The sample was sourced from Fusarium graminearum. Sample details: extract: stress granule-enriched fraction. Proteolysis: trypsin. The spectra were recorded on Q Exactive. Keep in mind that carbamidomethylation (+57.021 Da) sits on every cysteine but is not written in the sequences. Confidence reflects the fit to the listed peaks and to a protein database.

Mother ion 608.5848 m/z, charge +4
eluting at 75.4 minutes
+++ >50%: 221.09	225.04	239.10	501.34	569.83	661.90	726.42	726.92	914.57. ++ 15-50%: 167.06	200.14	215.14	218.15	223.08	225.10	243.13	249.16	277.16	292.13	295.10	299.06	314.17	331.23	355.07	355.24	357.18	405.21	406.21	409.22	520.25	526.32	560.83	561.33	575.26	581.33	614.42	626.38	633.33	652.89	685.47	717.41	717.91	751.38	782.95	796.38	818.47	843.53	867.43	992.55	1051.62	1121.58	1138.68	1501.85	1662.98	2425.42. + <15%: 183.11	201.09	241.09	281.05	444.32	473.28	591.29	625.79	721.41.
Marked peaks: y2-H2O 200.14; int(EA) 201.09; int(LE-CO) 215.14; y2 218.15; int(SH) 225.10; int(LE) 243.13; a2 249.16; b2 277.16; int(YQ) 292.13; int(ALE) 314.17; y3 331.23; int(AIGI) 355.24; int(QVE) 357.18; b3 405.21; int(AISH) 409.22; y4 444.32; y5 501.34; int(YQVE) 520.25; y11 2+ 526.32; y12-H2O 2+ 560.83; y12-H2O 2+ isotope 561.33; y12 2+ 569.83; y6 614.42; y13 2+ 626.38; b5 633.33; y14-H2O 2+ 652.89; y14 2+ 661.90; y7 685.47; y15-H2O 2+ 717.41; y15-H2O 2+ isotope 717.91; y16 2+ 782.95; b6 796.38; y17 2+ 818.47; y9 843.53; b7 867.43; y10 914.57; y11 1051.62
Ranking: {"LYQVEYALEAISHAGTAIGILAK": "99%"}
Modifications: none
Error: -2.4 ppm
Backbone bonds with an ion: 17 of 22
Protein match: Proteasome subunit beta (FUG_LOCUS541811, A0A4U9EVF7)
Organism: Gibberella zeae
Precursor neutral mass: 2430.310 Da